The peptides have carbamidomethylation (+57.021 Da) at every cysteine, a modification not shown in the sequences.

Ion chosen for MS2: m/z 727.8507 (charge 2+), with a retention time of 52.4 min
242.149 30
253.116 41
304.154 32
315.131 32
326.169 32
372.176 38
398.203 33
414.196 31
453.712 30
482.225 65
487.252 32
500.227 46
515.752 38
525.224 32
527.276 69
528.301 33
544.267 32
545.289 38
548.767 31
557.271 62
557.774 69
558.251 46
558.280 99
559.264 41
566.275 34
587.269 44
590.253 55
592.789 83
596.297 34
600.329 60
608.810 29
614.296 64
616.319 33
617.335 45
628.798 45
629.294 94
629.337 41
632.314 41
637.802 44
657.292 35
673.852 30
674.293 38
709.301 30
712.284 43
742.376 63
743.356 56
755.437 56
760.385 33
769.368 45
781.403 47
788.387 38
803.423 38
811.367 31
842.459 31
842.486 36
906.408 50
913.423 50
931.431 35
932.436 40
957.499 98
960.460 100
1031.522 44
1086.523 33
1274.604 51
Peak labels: 253.116 -> y(2) | 372.176 -> b(3) | 482.225 -> b(4)-18 | 500.227 -> b(4) | 559.264 -> a(5) | 587.269 -> b(5) | 674.293 -> b(6) | 769.368 -> b(7)-18 | 781.403 -> y(8) | 913.423 -> b(9)-18 | 931.431 -> b(9) | 932.436 -> b(9) isotope
Peptide: EEIQSSISGVTAAY
Posterior probability: 0.85
Mods: none
Chemical formula: C62H99N15O25
Calculated mass: 1453.6937 Da
Precursor mass error: -4.7 ppm
Bond coverage: 6 of 13
Protein match: Ras GTPase-activating-like protein IQGAP1 (IQGAP1, P46940)
Protein's organism: Homo sapiens
Measured neutral mass: 1453.687 Da
Termini: one end was not made by the enzyme

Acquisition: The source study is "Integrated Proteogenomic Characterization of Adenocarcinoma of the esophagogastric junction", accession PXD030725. Sample species: Homo sapiens. Proteomic and phosphoproteomic profiling of esophagogastric junction adenocarcinoma tumors and paired normal adjacent tissues from patients. The design supports tumor versus normal adjacent tissue comparisons and comparison of proteomic subtypes among tumors. Experimental condition: material: esophagogastric junction tissue. Proteins were cut into peptides with trypsin. MS used: autoflex.